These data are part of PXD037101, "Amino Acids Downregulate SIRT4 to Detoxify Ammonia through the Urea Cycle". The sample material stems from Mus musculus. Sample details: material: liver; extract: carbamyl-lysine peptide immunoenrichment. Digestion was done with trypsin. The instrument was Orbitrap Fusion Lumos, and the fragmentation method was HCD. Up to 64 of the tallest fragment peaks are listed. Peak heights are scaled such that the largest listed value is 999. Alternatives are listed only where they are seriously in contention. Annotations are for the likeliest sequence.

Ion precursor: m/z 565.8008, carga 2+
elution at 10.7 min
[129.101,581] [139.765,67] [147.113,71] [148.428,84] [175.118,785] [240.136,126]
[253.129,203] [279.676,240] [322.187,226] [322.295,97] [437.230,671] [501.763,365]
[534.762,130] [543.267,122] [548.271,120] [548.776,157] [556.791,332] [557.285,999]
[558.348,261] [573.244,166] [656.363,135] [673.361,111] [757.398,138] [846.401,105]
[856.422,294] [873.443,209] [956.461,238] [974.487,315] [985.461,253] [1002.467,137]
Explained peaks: 175.12 y1 +R; 558.35 y4 +NLR; 279.68 y4^2; 673.36 y5 +D; 873.44 y7 +AE; 437.23 y7^2; 573.24 b5; 956.46 b8 +NLR; 856.42 y7-NH3; 985.46 y8-NH3; 240.14 b2-H2O; 556.79 precursor-H2O^2; 557.29 precursor-NH3^2
Peptide call: KEAEDNLRR [95%]
Modifications: none
Calculated mass: 1129.5840 Da
Mass error: +2.7 ppm
Intensity explained: 61%
Bonds covered: 4 of 8
From protein: Asparagine--tRNA ligase, cytoplasmic (Nars1, Q8BP47)
Protein's organism: Mus musculus
Measured neutral mass: 1129.587 Da
Residues whose order the peaks leave open: K1-E2, A3-E4, N6-R8